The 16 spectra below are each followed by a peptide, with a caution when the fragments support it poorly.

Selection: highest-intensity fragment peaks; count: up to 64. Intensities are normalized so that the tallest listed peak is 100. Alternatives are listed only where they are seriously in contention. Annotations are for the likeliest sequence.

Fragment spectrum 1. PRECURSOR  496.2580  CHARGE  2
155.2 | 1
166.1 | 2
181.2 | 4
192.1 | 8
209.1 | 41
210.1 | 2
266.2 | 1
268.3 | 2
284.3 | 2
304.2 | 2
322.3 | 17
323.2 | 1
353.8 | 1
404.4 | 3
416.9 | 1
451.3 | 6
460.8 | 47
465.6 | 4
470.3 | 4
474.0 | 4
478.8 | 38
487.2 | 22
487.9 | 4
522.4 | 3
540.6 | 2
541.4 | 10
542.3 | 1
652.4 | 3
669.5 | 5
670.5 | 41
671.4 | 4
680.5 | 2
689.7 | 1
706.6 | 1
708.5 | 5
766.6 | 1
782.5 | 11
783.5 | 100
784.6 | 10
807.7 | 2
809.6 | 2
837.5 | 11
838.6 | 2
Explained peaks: y1 = 155.2; y2 = 284.3; y3 = 470.3; y4 = 541.4; y5 = 670.5; y6 = 783.5; y7(2+) = 460.8; b2 = 209.1; b3 = 322.3; b4 = 451.3; b5 = 522.4; b6 = 708.5; b7 = 837.5; y5-H2O = 652.4; a2 = 181.2; parent-H2O(2+) = 487.2; y4 13C = 542.3; y5 13C = 671.4; y6 13C = 784.6; b7 13C = 838.6
Assignment: AHIEAWEK(+8) - 99%

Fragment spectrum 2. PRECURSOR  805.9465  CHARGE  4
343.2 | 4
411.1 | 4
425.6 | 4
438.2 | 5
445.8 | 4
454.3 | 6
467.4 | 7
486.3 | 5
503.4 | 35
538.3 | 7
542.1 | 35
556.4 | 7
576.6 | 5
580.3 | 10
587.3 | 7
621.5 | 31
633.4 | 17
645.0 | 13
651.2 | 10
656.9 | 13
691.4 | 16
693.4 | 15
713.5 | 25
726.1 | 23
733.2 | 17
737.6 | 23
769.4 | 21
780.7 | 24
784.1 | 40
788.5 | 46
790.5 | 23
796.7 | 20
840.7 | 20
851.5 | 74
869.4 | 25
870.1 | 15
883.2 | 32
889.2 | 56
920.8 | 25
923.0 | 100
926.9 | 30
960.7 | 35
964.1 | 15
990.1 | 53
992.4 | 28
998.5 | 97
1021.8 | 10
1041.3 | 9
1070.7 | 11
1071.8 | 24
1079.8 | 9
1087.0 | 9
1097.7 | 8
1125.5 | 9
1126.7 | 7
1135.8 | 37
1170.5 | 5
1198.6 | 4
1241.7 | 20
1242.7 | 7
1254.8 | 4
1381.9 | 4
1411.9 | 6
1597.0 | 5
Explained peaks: y8 = 960.7; y11 = 1241.7; y11(2+) = 621.5; y13(2+) = 713.5; y15(3+) = 542.1; y16(2+) = 869.4; y16(3+) = 580.3; y20(3+) = 737.6; y23(3+) = 851.5; y25(3+) = 926.9; y28(3+) = 1041.3; b5 = 556.4; b10 = 1125.5; b12 = 1381.9; b12(2+) = 691.4; b14 = 1597.0; b18(2+) = 990.1; b5-H2O = 538.3; y24(3+) or b16-H2O(2+) = 889.2; y11 13C = 1242.7
Assignment: VETILIDLIDKQTNPTIAPLAGSHEVYIR selected as M+1 - 99%

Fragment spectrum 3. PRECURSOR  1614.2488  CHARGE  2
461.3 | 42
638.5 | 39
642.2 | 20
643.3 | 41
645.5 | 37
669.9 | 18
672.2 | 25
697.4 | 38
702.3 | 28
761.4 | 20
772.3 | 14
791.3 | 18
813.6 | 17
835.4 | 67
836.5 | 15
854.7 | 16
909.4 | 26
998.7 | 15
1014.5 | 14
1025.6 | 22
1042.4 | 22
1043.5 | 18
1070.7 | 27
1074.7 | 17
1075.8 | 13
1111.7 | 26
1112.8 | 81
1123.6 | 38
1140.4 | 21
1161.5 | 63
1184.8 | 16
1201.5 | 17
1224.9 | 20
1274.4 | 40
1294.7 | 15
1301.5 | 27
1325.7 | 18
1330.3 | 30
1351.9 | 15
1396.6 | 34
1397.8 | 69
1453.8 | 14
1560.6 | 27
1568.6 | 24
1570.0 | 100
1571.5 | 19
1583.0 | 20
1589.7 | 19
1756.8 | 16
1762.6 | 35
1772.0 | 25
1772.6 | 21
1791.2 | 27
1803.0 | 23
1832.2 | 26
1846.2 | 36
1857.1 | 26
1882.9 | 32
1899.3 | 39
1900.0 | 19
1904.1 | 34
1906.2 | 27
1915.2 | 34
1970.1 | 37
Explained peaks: y6 = 672.2; y7 = 835.4; y8 = 998.7; y9 = 1111.7; y10 = 1224.9; y11 = 1325.7; y12 = 1396.6; y14 = 1568.6; y17 = 1899.3; b13 = 1201.5; b8-H2O = 772.3; b11-NH3 = 1014.5; b13-NH3 = 1184.8; y19(2+) or b12-H2O = 1070.7; y7 13C = 836.5
Assignment: AAMNADTDGLAGLQQMAGDATLLYYTTDEAK(+8) - 90%

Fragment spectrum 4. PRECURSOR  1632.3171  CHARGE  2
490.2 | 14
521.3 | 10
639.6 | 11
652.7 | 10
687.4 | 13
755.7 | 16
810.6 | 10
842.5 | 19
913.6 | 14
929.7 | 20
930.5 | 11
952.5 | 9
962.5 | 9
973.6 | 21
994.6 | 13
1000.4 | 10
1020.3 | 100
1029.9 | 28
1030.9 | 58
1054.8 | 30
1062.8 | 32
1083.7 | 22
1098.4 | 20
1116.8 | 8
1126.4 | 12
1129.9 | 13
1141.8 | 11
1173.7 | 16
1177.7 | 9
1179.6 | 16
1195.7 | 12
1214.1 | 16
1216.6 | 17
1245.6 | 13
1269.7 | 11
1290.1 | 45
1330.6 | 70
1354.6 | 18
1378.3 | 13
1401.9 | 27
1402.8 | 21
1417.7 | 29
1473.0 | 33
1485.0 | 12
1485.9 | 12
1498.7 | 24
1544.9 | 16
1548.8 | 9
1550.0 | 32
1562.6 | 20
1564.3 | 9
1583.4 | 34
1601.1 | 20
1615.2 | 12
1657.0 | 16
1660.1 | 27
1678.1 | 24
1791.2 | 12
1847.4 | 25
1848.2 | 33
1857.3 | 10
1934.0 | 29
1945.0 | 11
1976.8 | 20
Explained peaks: y8 = 842.5; y9 = 929.7; y10 = 1030.9; y11 = 1129.9; y12 = 1216.6; y13 = 1330.6; y14 = 1401.9; y15 = 1548.8; b7 = 687.4; b14 = 1417.7; b19 = 1934.0; y20-H2O(2+) = 1020.3; a12 = 1179.6; y14 13C = 1402.8
Assignment: VQTGDSVFAMGNPLGLQFANSVTSGIISASER(+10) - 90%

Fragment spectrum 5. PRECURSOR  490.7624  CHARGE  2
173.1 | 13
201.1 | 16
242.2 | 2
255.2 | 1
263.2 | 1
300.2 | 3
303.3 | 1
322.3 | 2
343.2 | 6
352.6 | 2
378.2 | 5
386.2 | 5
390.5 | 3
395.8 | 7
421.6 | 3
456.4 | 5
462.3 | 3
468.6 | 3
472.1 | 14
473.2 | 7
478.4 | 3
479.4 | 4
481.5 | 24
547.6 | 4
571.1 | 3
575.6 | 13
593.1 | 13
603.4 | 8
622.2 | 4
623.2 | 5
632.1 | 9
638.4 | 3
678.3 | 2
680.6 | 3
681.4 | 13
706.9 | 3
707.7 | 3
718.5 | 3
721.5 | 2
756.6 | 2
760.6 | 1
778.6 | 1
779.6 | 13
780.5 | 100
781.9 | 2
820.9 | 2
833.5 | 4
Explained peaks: no assignments
Assignment: unassigned

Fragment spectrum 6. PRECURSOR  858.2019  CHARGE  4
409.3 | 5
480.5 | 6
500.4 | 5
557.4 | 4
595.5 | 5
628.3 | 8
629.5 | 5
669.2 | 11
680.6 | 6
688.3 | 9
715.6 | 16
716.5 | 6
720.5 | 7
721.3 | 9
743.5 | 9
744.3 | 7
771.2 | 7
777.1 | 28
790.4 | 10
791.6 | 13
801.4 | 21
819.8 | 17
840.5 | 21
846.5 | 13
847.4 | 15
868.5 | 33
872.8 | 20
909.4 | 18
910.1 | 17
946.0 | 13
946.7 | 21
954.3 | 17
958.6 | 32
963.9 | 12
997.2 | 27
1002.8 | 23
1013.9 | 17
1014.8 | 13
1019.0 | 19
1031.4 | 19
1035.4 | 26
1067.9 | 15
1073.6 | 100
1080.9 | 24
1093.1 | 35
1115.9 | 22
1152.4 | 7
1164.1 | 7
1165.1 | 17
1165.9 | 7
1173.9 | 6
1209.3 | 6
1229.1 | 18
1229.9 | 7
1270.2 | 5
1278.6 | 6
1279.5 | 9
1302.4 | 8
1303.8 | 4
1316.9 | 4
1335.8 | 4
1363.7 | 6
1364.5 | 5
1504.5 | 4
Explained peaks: y4 = 500.4; y5 = 628.3; y6 = 715.6; b16(2+) = 872.8; b17(2+) = 946.0; b18(2+) = 1002.8; b19(2+) = 1031.4; b20(2+) = 1080.9; b22(2+) = 1173.9; b23(2+) = 1209.3; b25(3+) = 868.5; y6 13C = 716.5
Assignment: DK(+8)IEGSLEEVVK(+8)DADVFIGVSVANALSQDMVK(+8) - 85%

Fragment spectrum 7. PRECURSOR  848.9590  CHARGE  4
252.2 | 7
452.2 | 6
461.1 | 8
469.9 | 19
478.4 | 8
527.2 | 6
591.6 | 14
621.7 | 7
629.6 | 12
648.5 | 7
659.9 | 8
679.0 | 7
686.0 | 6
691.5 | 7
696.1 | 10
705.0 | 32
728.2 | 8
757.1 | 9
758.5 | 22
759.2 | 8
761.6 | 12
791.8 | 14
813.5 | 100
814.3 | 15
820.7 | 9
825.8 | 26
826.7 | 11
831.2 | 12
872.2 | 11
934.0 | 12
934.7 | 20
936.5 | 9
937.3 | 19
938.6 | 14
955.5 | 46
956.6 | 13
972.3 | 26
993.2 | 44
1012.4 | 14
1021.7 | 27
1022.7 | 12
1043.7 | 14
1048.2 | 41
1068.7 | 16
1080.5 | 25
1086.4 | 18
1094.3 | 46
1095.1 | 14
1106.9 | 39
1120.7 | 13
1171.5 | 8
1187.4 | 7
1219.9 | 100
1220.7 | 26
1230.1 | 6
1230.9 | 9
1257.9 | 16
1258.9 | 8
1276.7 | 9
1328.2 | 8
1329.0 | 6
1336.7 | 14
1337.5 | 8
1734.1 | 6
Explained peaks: y2 = 252.2; y7 = 820.7; y8 = 934.7; y9 = 1021.7; y10 = 1120.7; y11 = 1257.9; y11(2+) = 629.6; y12(2+) = 686.0; y14(2+) = 757.1; y16(2+) = 872.2; y17(2+) = 936.5; y18(2+) = 993.2; y21(2+) = 1106.9; y22(2+) = 1171.5; y23(2+) = 1219.9; y24(2+) = 1276.7; y29(3+) = 1043.7; y30(3+) = 1086.4; b8 = 955.5; b8(2+) = 478.4; b9(2+) = 527.2; b10(2+) = 591.6; b12(2+) = 648.5; b13(2+) = 705.0; b14(2+) = 761.6; b19(2+) = 1012.4; b20(2+) = 1068.7; b21(3+) = 758.5; b22(3+) = 791.8; b23(2+) = 1230.1; b25(2+) = 1336.7; b27(3+) = 972.3; b29(3+) = 1048.2; b16-H2O = 1734.1; y23(3+) or a7 = 813.5; b8 13C = 956.6; y9 13C = 1022.7; y11 13C = 1258.9
Assignment: HQK(+8)PTQLNPEGGILETEAAIHVSNVQLLDPK(+8) - 99%

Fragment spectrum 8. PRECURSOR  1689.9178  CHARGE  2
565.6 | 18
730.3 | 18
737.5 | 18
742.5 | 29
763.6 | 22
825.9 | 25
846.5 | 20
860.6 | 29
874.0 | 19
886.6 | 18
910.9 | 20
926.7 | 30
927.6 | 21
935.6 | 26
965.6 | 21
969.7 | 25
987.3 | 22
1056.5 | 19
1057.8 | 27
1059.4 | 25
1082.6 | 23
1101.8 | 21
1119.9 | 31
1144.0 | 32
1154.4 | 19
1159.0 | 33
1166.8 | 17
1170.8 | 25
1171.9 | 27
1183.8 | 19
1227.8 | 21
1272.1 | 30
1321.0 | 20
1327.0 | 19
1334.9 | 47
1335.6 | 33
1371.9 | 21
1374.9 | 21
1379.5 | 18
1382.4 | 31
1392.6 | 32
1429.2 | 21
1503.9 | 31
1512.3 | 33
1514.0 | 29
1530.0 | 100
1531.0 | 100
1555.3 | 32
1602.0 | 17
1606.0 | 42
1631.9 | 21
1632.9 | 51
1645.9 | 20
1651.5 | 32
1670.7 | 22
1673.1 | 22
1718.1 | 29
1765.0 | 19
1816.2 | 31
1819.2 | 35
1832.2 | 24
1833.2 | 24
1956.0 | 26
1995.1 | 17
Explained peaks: no assignments
Assignment: none found

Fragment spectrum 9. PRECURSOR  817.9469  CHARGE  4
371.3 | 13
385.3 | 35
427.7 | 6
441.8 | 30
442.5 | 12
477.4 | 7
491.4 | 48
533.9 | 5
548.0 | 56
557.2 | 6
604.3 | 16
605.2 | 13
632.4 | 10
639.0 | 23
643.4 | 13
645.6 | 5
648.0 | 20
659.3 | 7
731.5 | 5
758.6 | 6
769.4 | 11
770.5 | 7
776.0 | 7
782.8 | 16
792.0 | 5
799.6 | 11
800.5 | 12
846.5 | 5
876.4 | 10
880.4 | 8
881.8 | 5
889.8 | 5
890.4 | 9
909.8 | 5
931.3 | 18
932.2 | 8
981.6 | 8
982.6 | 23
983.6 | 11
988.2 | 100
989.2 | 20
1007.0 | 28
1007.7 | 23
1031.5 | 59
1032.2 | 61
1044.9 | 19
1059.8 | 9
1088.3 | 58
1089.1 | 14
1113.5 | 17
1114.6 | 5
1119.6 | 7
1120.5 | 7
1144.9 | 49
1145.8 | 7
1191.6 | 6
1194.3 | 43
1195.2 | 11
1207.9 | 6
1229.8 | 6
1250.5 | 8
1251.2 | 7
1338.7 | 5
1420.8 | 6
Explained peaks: y5 = 643.4; y8 = 982.6; y9 = 1119.6; y13(2+) = 776.0; y15(2+) = 890.4; y17(2+) = 988.2; y17(3+) = 659.3; y18(2+) = 1031.5; y19(2+) = 1088.3; y20(2+) = 1144.9; y21(2+) = 1194.3; y27(3+) = 1007.0; y28(3+) = 1044.9; b6 = 632.4; b7 = 769.4; b7(2+) = 385.3; b8(2+) = 441.8; b9 = 981.6; b9(2+) = 491.4; b10(2+) = 548.0; b11 = 1207.9; b12(2+) = 648.0; b24(3+) = 876.4; y24-H2O(2+) = 1338.7; b11(2+) or a6 = 604.3; y25(3+) or y16-NH3(2+) = 931.3; b7 13C = 770.5; y8 13C = 983.6
Assignment: HIVQPGHIVLISPVLDATMQHPEIPDYLK(+8) - 99%

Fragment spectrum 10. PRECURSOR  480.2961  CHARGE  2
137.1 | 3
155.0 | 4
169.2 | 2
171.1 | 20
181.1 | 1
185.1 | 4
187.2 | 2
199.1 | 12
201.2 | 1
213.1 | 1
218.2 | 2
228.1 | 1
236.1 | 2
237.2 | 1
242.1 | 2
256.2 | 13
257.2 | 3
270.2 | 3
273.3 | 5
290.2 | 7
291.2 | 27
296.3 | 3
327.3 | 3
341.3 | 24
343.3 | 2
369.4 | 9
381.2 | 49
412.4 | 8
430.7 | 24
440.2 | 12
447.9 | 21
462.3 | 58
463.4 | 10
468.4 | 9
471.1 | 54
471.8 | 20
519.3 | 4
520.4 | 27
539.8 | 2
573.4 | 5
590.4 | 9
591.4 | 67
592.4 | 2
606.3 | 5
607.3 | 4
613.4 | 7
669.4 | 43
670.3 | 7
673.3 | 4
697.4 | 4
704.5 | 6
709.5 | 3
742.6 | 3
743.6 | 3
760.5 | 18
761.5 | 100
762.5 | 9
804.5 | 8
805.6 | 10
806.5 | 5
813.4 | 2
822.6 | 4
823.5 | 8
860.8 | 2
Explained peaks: y2 = 291.2; y5 = 520.4; y6 = 591.4; y6(2+) = 296.3; y7 = 704.5; y8 = 761.5; y8(2+) = 381.2; b2 = 199.1; b3 = 256.2; b4 = 369.4; b8 = 669.4; b9 = 805.6; y2-H2O = 273.3; y6-H2O = 573.4; a2 = 171.1; a4 = 341.3; a5 = 412.4; parent-H2O(2+) = 471.1; y6 13C = 592.4; b8 13C = 670.3; y8 13C = 762.5; b9 13C = 806.5
Assignment: VVGIAGGDK(+8)K(+8) - 99%

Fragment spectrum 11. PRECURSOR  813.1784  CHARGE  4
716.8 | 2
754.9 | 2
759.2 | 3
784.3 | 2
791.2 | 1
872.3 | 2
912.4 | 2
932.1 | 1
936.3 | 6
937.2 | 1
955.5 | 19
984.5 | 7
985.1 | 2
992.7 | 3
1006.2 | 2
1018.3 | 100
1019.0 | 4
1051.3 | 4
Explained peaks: y16(2+) = 936.3; y17(2+) = 992.7; y25(3+) = 955.5; y27(3+) = 1018.3
Assignment: VVTSPSFSPDK(+8)ILGAILFEQTMDR(+10)EVESK(+8) - 85%

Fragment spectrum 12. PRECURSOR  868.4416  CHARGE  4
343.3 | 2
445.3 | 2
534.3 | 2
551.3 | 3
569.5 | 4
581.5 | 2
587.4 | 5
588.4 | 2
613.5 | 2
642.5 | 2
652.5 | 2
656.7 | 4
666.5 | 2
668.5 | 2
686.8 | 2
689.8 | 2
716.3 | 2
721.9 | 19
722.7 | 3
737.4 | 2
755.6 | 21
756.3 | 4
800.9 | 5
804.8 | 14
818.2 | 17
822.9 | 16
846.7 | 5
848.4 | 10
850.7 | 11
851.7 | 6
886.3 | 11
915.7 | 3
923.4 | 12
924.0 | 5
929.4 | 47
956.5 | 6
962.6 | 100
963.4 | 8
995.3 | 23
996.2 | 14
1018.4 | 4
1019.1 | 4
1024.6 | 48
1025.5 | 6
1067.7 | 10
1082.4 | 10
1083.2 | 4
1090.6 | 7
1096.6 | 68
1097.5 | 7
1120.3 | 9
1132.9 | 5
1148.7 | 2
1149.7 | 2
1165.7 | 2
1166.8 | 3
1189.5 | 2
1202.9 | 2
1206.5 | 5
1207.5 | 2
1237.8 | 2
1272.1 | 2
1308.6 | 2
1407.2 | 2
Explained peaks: y5 = 652.5; y11(2+) = 686.8; y15(2+) = 915.7; y18(2+) = 1082.4; y18(3+) = 721.9; y19(2+) = 1132.9; y19(3+) = 755.6; y20(3+) = 804.8; y21(3+) = 848.4; y22(3+) = 886.3; y24(3+) = 962.6; y25(3+) = 995.3; y27(3+) = 1067.7; y29(3+) = 1120.3; b6 = 587.4; b9 = 929.4; b12 = 1308.6; y23-H2O(3+) = 923.4; y26(3+) or y17-H2O(2+) = 1024.6; y28(3+) or b29(3+) = 1096.6; b6 13C = 588.4
Assignment: LASESVVENMFTPVHDDNLK(+8)NEVIEAK(+8)PYR(+10) - 99%

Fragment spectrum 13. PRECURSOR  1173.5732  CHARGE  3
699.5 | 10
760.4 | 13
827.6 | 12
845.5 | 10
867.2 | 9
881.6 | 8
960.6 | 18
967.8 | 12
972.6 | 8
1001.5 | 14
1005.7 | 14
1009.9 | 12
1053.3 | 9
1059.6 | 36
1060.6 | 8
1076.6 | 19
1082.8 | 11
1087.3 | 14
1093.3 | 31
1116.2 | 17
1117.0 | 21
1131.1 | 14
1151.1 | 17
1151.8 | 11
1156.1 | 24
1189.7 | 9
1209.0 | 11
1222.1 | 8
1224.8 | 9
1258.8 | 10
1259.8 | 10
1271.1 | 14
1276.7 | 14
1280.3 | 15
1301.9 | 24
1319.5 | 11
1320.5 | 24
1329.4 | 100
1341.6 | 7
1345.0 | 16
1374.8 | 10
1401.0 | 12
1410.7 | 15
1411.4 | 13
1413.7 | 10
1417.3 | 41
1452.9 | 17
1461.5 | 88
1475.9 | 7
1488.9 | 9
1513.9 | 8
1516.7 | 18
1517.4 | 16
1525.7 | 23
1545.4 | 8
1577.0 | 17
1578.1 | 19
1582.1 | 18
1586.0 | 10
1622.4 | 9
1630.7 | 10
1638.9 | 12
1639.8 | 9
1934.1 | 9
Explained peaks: y6 = 760.4; y8 = 960.6; y9 = 1059.6; y11 = 1259.8; y12 = 1374.8; y13 = 1475.9; y14 = 1577.0; y17 = 1934.1; y17(2+) = 967.8; y20(2+) = 1151.1; y23(2+) = 1329.4; y24(2+) = 1410.7; y25(2+) = 1461.5; y26(2+) = 1525.7; y27(2+) = 1582.1; y28(2+) = 1638.9; b7 = 699.5; b14 = 1586.0; b23(2+) = 1280.3; b24(2+) = 1345.0; b8-NH3 = 845.5; b16-H2O(2+) = 881.6; y19(2+) or y28(3+) = 1093.3; y9 13C = 1060.6; y14 13C = 1578.1
Assignment: NGANLQTYPIFDK(+8)DGHYTTDSLVEALQSYNK(+8) - 99%

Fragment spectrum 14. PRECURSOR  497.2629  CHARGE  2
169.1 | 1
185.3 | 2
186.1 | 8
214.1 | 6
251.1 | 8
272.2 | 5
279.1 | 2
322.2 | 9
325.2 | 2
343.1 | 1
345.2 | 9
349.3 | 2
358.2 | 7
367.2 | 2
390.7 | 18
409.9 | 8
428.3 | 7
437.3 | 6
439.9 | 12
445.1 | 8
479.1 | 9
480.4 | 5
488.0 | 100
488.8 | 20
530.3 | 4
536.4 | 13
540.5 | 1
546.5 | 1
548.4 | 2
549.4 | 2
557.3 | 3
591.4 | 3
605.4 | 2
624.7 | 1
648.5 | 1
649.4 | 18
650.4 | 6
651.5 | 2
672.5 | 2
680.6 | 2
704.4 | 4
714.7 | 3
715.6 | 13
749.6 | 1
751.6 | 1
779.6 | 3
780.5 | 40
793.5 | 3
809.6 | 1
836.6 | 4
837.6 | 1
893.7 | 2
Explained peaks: y2 = 322.2; y3 = 437.3; y4 = 536.4; y5 = 649.4; y6 = 780.5; y6(2+) = 390.7; b2 = 214.1; b3 = 345.2; b5 = 557.3; b6 = 672.5; a2 = 186.1; parent-H2O(2+) = 488.0; y5 13C = 650.4
Assignment: NVMLVDHR(+10) - 99%

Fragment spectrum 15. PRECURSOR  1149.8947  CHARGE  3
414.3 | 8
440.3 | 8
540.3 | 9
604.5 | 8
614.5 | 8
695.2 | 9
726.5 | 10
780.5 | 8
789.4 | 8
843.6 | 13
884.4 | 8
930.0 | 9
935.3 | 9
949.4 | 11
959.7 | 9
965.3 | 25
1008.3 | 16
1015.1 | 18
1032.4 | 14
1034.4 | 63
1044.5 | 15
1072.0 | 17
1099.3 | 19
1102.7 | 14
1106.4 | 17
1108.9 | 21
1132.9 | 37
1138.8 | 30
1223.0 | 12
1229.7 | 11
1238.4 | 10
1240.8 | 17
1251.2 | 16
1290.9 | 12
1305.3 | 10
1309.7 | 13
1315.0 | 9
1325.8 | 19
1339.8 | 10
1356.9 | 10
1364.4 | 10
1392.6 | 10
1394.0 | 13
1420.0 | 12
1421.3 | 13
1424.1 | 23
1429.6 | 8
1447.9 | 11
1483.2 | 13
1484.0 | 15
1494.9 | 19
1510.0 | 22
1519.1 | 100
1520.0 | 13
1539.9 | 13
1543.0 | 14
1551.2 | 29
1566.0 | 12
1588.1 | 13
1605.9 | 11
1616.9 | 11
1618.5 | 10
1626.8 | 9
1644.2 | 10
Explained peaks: y13 = 1429.6; y27(2+) = 1618.5; b5 = 540.3; b18(2+) = 1108.9; b20(2+) = 1223.0
Assignment: LPIDTYWTTNYDC(cam)MIEKALDSEGRIVDVK selected as M+2 - 40%

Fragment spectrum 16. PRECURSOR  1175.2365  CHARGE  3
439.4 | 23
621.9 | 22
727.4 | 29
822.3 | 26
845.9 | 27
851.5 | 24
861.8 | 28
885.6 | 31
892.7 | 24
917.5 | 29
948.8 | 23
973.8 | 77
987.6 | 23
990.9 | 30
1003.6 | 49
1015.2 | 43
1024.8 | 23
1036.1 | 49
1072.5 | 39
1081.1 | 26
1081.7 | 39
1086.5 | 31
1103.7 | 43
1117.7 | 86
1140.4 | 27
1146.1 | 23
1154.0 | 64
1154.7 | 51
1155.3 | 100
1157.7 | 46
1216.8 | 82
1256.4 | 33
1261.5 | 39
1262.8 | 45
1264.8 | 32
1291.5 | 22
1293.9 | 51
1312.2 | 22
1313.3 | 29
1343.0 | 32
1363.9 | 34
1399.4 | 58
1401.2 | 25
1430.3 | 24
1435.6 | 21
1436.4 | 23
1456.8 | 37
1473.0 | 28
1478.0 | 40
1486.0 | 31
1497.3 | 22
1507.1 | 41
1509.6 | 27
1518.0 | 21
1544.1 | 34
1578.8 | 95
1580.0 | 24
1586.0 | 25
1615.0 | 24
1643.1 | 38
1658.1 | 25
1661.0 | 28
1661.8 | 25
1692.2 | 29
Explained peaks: y6 = 727.4; y8 = 1003.6; y9 = 1117.7; y10 = 1216.8; y11 = 1363.9; y12 = 1478.0; y13 = 1578.8; y14 = 1692.2; b15 = 1661.0; b18(2+) = 973.8; b20(2+) = 1081.1; b21(2+) = 1154.7; b23(2+) = 1261.5; b24(2+) = 1343.0; b25(2+) = 1399.4; b26(2+) = 1456.8; y28-H2O(2+) = 1580.0; b15-H2O(2+) = 822.3; b15 13C = 1661.8
Assignment: LHPSFEGQGYAC(cam)EAITAITNFVNYIDQETVK(+8) - 90%

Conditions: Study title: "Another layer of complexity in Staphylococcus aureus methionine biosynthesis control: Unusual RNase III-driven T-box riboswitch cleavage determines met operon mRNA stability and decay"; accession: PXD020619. Sample organism: Staphylococcus aureus subsp. aureus str. Newman. Protease used: trypsin. MS2 resolution: low (0.5 m/z tolerance).